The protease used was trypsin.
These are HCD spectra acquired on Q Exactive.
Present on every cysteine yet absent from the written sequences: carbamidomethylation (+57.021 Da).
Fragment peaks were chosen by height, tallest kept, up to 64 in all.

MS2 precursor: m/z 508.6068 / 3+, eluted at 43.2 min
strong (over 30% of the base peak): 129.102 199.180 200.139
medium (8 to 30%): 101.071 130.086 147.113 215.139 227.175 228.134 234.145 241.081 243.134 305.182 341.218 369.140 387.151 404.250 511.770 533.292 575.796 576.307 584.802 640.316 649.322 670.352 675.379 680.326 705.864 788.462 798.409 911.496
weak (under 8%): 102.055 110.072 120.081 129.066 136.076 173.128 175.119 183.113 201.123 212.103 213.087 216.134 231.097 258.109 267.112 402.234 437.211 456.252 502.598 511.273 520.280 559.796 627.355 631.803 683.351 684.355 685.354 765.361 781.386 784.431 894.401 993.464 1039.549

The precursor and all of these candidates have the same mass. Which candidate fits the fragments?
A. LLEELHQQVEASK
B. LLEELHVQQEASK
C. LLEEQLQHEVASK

Candidate C: LLEEQLQHEVASK. Matched b and y ions: 10 for A, 9 for B and 15 for C.

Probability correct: 99%
Assigned peaks:
101.071  Q immonium
102.055  E immonium
110.072  H immonium
129.102  y(1)-H2O
130.086  y(1)-NH3
147.113  y(1)
199.180  a(2)
215.139  internal-LE-CO
216.134  y(2)-H2O
227.175  b(2)
234.145  y(2)
243.134  internal-LE
258.109  internal-EQ
305.182  y(3)
369.140  internal-EEQ-H2O
387.151  internal-EEQ
404.250  y(4)
437.211  internal-HEVA
456.252  y(8)^2
502.598  precursor-H2O^3
511.273  y(9)-H2O^2
511.770  y(9)-NH3^2
520.280  y(9)^2
533.292  y(5)
575.796  y(10)-H2O^2
584.802  y(10)^2
640.316  y(11)-H2O^2
649.322  y(11)^2
670.352  y(6)
705.864  y(12)^2
781.386  y(7)-NH3
798.409  y(7)
911.496  y(8)
1039.549  y(9)